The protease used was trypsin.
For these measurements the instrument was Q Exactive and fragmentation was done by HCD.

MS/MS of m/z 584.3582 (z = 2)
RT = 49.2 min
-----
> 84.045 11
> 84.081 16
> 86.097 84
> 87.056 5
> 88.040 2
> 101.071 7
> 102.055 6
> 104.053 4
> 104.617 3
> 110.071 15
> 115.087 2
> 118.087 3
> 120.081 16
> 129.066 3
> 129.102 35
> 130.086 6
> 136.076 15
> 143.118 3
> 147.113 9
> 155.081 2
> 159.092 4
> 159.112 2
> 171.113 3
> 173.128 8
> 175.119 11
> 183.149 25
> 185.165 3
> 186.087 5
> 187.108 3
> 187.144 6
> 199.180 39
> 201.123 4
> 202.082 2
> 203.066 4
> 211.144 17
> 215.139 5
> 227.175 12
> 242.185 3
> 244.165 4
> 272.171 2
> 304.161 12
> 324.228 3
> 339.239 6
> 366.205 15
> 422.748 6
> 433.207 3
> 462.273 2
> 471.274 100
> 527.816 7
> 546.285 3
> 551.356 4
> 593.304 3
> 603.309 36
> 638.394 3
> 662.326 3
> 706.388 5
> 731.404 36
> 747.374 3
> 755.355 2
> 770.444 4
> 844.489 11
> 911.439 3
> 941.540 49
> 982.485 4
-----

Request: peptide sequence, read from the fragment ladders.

The precursor sits at m/z 584.3582 with charge 2+, so the neutral mass is 1166.702 Da.

Reading the y ions from the C-terminus, with water plus a proton (19.018) as the start:
y1 175.119: +156.101 = R
y2 304.161: +129.042 = E
y3 433.207: +129.046 = E
y4 546.285: +113.078 = L/I
y5 603.309: +57.024 = G
y6 731.404: +128.095 = K
y7 844.489: +113.085 = L/I
y8 941.540: +97.051 = P
Whole peptide (MH+) minus the last y ion: 226.17 = perhaps L/I + L/I

Stepping through the b ions from the N-terminus, beginning from a proton (1.007):
b2 227.175: +226.168 = perhaps L/I + L/I
b3 324.228: +97.053 = P

So far the sequence reads <gap 226.168>PLKGLEER, with masses in place of the unread parts. L is written for L/I.

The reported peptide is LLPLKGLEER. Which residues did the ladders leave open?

Gap 226.168 -> LL (226.168)
The peptide's calculated mass is 1166.702 Da.

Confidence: very high
Peak assignments: y_8++ 471.274; imm L/I 86.097; y_8+ 941.540; a_2+ 199.180; y_6+ 731.404; y_5+ 603.309; LP-CO internal 183.149; LP internal 211.144; imm K-NH3 84.081; y_6++ 366.205; b_2+ 227.175; y_2+ 304.161; y_1+ 175.119; imm E-H2O 84.045; y_7+ 844.489; y_9++ 527.816; y_7++ 422.748; PLK internal 339.239; imm E 102.055; y_4+ 546.285; GL-CO internal 143.118; b_3+ 324.228; GL internal 171.113; LK internal 242.185; y_3+ 433.207; y_8-H2O++ 462.273